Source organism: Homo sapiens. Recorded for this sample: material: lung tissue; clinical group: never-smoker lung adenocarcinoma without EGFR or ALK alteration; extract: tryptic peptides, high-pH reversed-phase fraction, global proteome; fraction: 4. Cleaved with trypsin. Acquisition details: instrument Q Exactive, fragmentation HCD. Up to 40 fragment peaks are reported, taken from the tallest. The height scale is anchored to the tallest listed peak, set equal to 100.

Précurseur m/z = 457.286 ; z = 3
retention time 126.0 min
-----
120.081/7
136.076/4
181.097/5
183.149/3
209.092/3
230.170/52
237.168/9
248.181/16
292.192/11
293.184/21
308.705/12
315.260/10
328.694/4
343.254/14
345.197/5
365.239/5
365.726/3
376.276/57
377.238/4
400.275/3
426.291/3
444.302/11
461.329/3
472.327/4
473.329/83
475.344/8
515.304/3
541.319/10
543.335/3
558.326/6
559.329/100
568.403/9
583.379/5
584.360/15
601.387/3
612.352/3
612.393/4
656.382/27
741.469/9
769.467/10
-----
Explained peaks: 376.28 (y1 +K[TMT6plex]) | 473.33 (y2 +P) | 237.17 (y2++) | 601.39 (y3 +Q) | 343.25 (b1 +[TMT6plex]-I) | 444.30 (b2 +T) | 559.33 (b3 +D) | 656.38 (b4 +P) | 769.47 (b5 +I) | 583.38 (y3-H2O) | 584.36 (y3-NH3) | 426.29 (b2-H2O) | 541.32 (b3-H2O) | 315.26 (a1) | 741.47 (a5) | 230.17 (cleaved tag)
Match: [TMT6plex]-ITDPIQPK[TMT6plex] [almost certain]
Intensity explained: 73%; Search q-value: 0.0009; Protein match: Anoctamin-1 (ANO1, Q5XXA6); Location: 201-208; Measured neutral mass: 1368.836 Da